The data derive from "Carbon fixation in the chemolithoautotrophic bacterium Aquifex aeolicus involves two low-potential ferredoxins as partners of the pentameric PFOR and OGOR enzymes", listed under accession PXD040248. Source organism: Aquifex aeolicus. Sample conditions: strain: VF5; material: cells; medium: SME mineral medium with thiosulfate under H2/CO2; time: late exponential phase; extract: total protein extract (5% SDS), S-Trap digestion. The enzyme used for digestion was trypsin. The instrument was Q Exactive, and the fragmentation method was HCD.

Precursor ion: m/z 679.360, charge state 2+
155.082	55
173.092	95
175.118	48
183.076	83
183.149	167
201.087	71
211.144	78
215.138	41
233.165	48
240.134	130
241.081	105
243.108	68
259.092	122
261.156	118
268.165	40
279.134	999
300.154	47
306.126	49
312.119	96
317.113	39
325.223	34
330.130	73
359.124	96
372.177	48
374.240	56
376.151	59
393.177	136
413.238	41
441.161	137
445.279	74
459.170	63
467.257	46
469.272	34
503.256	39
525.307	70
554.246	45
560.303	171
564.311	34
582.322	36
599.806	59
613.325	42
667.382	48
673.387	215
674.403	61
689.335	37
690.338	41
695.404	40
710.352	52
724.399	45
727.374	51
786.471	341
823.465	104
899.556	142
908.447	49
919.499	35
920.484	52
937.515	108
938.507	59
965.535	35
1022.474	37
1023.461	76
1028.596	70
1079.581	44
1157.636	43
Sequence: EAEEILIDALNK [strong, 90%]
Mods: none
Chemical formula: C59H100N14O22
Calculated monoisotopic mass: 1356.7137 Da
Intensity explained: 36%
Source protein: Tetratricopeptide repeat protein (aq_1219, O67269)
Protein positions: 62-73
Species: Aquifex aeolicus
Measured neutral mass: 1356.705 Da
Order not fixed by the main ion series: E1-A2, N11-K12
Assignments:
ion	m/z
y2	261.16
y3	374.24
y4	445.28
y5	560.30
y6	673.39
y7	786.47
y8	899.56
y9	1028.60
y10	1157.64
b2	201.09
b3	330.13
b4	459.17
b2-H2O	183.08
b3-H2O	312.12
b4-H2O	441.16
b5-H2O	554.25
a2	173.09
internal-IDA	300.15
internal-EEI	372.18
internal-LIDA	413.24